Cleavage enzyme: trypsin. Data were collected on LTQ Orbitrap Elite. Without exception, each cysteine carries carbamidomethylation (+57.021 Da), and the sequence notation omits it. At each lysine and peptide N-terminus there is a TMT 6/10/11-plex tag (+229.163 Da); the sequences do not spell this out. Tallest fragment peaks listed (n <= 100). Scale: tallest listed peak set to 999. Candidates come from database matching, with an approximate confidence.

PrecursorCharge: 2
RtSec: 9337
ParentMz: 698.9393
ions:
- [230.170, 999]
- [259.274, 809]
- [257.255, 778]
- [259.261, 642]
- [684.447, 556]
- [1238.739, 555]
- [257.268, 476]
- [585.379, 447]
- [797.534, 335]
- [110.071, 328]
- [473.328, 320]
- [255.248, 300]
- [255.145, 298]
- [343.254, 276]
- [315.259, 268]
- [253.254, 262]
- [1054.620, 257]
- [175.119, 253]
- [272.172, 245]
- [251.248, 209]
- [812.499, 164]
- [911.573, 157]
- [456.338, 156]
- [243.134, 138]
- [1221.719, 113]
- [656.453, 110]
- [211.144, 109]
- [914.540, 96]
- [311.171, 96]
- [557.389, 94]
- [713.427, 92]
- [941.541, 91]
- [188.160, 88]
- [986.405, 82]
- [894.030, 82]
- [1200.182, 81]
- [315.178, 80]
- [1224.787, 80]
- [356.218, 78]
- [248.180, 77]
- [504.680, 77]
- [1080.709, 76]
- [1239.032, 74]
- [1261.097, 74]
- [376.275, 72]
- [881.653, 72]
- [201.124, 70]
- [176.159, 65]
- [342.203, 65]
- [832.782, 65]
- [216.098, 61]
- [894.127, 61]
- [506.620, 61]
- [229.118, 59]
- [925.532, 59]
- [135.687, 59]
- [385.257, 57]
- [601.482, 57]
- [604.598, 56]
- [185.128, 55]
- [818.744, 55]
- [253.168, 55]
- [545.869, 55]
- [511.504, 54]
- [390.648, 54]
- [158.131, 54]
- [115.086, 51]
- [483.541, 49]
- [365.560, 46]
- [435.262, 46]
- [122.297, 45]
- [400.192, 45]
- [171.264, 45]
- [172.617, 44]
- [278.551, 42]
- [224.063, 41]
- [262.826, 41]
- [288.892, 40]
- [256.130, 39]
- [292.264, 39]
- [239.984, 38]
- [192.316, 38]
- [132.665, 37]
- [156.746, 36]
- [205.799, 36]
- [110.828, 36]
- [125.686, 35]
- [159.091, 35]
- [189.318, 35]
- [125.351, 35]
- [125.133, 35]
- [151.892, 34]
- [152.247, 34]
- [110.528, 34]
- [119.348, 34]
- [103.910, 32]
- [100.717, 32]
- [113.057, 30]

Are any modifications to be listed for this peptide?
No, there is none to report.

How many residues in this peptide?
Length: 10 residues.

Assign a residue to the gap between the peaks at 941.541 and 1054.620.
That is a gap of 113.079, so it matches leucine or isoleucine (L/I) (residue mass 113.084).

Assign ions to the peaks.
cleaved tag 230.17
b4 684.45
b3 585.38
b5 797.53
y2-NH3 255.15
b1 343.25
a1 315.26
y9 1054.62
y1 175.12
y2 272.17
y7 812.50
b6 911.57
b2 456.34
a4 656.45
a3 557.39
y6 713.43
y8 941.54
LEV internal 342.20
y3 385.26

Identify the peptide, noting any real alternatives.
1) ILEVINTIPR	near certain

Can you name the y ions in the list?
y1, y2, y3, y6, y7, y8 and y9.